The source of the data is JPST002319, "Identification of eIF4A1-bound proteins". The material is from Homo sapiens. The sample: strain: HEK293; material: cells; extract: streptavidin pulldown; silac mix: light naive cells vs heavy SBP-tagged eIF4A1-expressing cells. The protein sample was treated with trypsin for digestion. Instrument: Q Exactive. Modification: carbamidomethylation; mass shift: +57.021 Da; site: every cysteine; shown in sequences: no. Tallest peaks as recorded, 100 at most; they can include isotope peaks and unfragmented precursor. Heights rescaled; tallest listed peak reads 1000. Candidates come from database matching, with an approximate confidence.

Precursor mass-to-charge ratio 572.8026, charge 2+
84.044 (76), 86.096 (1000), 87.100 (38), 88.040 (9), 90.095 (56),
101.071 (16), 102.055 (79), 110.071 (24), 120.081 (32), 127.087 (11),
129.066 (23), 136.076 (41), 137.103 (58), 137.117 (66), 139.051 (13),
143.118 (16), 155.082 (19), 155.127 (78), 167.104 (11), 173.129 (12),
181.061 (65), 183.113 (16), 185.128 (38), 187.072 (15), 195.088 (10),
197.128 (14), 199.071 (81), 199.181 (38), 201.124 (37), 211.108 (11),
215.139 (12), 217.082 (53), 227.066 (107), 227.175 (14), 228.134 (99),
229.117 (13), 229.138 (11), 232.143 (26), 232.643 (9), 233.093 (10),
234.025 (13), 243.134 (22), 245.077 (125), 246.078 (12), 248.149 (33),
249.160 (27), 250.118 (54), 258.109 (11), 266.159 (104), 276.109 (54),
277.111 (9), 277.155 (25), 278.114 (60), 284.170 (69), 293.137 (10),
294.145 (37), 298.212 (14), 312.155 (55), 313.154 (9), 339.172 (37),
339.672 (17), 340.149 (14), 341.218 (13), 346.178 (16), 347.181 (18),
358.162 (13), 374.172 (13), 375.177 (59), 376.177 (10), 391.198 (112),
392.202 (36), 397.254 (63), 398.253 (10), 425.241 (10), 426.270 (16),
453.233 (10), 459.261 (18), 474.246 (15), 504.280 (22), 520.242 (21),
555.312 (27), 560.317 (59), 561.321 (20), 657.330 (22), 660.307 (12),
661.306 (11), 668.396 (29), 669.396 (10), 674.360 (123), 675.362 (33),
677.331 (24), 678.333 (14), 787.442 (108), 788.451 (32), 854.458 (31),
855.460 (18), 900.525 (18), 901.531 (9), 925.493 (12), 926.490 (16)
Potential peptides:
1. EDILNYLEK(+8) 99%
Calculated mass: 1143.5903 Da
Mass error: +0.3 ppm
Cleavages seen: 7 of 8
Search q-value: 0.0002
Protein match: Lipoamide acyltransferase component of branched-chain alpha-keto acid dehydrogenase complex, mitochondrial (DBT, P11182)
Location: 203-211
Observed mass: 1143.591 Da
Order taken from the database: E1-D2
Assignments: y1 = 155.13 | y2 = 284.17 | y3 = 397.25 | y4 = 560.32 | y5 = 674.36 | y6 = 787.44 | y7 = 900.53 | b2 = 245.08 | b3 = 358.16 | y1-H2O = 137.12 | y2-H2O = 266.16 | y5-NH3 = 657.33 | b2-H2O = 227.07 | b3-H2O = 340.15 | b4-H2O = 453.23 | a1 = 102.06 | a2 = 217.08 | IL-CO internal = 199.18 | DI-CO internal = 201.12 | LE-CO internal = 215.14 | IL internal = 227.18 | LN internal = 228.13 | DI internal = 229.12 | LE internal = 243.13 | YL-CO internal = 249.16 | NY-CO internal = 250.12 | YL internal = 277.16 | NY internal = 278.11 | ILN internal = 341.22 | LNY internal = 391.20 | ILNY internal = 504.28 | NYLE internal = 520.24 | imm(E-H2O) = 84.04 | imm(L/I) = 86.10 | imm(D) = 88.04 | imm(Y) = 136.08 | imm(L/I) isotope = 87.10 | LN internal isotope = 229.14 | b2 isotope = 246.08 | LNY internal isotope = 392.20 | y4 isotope = 561.32 | y5 isotope = 675.36 | y6 isotope = 788.45 | y7 isotope = 901.53